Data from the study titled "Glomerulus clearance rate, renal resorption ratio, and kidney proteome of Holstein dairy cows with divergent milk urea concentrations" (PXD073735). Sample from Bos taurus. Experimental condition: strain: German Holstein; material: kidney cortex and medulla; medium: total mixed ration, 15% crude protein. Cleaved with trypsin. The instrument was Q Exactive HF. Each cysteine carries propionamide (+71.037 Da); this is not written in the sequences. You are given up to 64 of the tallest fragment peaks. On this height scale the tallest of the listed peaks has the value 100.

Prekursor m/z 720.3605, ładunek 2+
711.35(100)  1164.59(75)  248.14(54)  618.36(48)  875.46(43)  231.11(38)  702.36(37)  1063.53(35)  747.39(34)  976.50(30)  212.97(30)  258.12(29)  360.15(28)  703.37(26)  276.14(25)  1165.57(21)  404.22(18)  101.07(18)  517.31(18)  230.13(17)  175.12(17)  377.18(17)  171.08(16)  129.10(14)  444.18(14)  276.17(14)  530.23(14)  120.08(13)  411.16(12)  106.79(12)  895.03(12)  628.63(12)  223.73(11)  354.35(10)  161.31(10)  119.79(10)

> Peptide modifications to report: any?
None to report.

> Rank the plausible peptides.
{"QFTSTQETLQTR": 0.99}

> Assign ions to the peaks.
a1 = 101.07, imm(F) = 120.08, y1 = 175.12, a2 = 248.14, b2-H2O = 258.12, b2 = 276.14, y2 = 276.17, b3-NH3 = 360.15, b3 = 377.18, y3 = 404.22, y4 = 517.31, y5 = 618.36, precursor-H2O(2+) = 711.35, y6 = 747.39, y7 = 875.46, y8 = 976.50, y9 = 1063.53, y10 = 1164.59